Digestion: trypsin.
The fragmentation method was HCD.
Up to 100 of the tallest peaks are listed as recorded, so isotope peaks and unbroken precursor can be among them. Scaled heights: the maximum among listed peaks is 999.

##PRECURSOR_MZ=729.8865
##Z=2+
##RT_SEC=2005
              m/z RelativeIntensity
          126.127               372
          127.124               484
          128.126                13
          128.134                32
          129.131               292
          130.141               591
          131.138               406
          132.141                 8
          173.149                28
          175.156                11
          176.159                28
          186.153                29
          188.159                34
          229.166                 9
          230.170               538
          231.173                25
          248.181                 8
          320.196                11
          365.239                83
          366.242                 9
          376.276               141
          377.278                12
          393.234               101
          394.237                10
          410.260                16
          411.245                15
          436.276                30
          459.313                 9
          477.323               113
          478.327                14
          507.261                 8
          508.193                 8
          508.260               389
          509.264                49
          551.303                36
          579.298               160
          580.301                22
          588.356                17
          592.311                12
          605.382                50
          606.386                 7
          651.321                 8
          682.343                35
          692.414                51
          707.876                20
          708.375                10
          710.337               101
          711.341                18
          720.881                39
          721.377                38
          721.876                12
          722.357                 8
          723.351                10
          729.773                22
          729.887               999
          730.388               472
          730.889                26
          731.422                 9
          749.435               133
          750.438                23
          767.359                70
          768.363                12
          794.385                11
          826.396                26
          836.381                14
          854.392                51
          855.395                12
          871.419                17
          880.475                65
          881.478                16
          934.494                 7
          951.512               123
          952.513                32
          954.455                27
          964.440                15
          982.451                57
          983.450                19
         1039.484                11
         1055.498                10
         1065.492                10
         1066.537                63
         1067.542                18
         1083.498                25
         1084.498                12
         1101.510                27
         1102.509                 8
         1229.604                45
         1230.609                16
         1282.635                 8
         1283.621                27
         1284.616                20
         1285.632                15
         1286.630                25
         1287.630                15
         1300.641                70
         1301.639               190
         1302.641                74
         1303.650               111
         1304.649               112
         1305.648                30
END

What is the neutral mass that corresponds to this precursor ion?
The expression (m/z − 1.00728) × 2 evaluates to 1457.758 Da.

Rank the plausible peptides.
[TMT6plex]-YDAMGSQTK[TMT6plex] (99%)

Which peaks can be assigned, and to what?
729.887 → p²⁺
130.141 → reporter
230.170 → whole tag
127.124 → reporter
730.388 → p²⁺ 13C
131.138 → reporter
508.260 → b(2)
126.127 → reporter
129.131 → reporter
579.298 → b(3)
376.276 → y(1)
749.435 → y(5)
951.512 → y(7)
477.323 → y(2)
393.234 → b(1)
710.337 → b(4)
365.239 → a(1)
767.359 → b(5)
880.475 → y(6)
1066.537 → y(8)
982.451 → b(7)
692.414 → y(4)
854.392 → b(6)
605.382 → y(3)
509.264 → b(2) 13C
720.881 → p-H2O²⁺
721.377 → p-H2O²⁺ 13C
551.303 → a(3)
682.343 → a(4)
952.513 → y(7) 13C
128.134 → reporter
954.455 → a(7)
730.889 → p²⁺ 13C2
826.396 → a(6)
1083.498 → b(8)
231.173 → whole tag 13C
750.438 → y(5) 13C
580.301 → b(3) 13C
983.450 → b(7) 13C
1067.542 → y(8) 13C
711.341 → b(4) 13C
588.356 → y(3)-NH3
881.478 → y(6) 13C
964.440 → b(7)-H2O
836.381 → b(6)-H2O
478.327 → y(2) 13C
128.126 → reporter
855.395 → b(6) 13C
1084.498 → b(8) 13C
768.363 → b(5) 13C
721.876 → p-H2O²⁺ 13C2
377.278 → y(1) 13C
394.237 → b(1) 13C
1065.492 → b(8)-H2O
1055.498 → a(8)
366.242 → a(1) 13C
459.313 → y(2)-H2O
132.141 → reporter 13C
934.494 → y(7)-NH3
606.386 → y(3) 13C

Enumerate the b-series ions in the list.
b1, b2, b3, b4, b5, b6, b7 and b8.

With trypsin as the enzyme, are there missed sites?
No missed cleavages.